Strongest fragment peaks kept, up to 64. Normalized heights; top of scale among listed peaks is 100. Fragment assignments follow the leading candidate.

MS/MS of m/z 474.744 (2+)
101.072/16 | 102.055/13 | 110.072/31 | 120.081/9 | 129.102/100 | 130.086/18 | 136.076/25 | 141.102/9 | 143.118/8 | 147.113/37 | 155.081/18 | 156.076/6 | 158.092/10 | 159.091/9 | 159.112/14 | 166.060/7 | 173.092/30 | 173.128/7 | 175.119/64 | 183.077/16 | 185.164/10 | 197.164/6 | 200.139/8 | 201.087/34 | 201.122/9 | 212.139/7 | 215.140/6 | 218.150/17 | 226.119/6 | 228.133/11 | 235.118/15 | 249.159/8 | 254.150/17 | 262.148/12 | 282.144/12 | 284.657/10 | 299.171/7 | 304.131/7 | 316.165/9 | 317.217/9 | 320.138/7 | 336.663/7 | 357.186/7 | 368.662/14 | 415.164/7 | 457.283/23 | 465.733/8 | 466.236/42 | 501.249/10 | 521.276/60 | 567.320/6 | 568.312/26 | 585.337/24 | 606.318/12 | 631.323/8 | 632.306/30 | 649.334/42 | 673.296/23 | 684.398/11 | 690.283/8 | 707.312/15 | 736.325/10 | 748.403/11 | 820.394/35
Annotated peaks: 147.11 -> y1 | 218.15 -> y2 | 317.22 -> y3 | 521.28 -> y5 | 649.33 -> y6 | 748.40 -> y7 | 201.09 -> b2 | 129.10 -> y1-H2O | 130.09 -> y1-NH3 | 200.14 -> y2-H2O | 201.12 -> y2-NH3 | 585.34 -> y6-CH4SO | 632.31 -> y6-NH3 | 183.08 -> b2-H2O | 282.14 -> b3-H2O | 102.06 -> a1 | 173.09 -> a2 | 466.24 -> prec-NH3++ | 299.17 -> int AVQ | 304.13 -> int GM[Oxidation]V | 101.07 -> immonium Q
Best match: EAVQGM[Oxidation]VAK
Probability correct: 99%
Modifications: oxidation on M6
Calculated monoisotopic mass: 947.4746 Da
Explained intensity: 49%
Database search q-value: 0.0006
Protein match: Voltage-dependent calcium channel subunit alpha-2/delta-2 (Cacna2d2, Q6PHS9)
Measured neutral mass: 947.473 Da
Order not shown by the fragments: E1-A2, G5-M6

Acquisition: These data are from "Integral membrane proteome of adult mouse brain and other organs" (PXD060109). Organism(s): Mus musculus. Sample conditions: genotype: wild type; material: forebrain; extract: integral membrane fraction (carbonate-extracted); time: adult. For digestion, trypsin was used.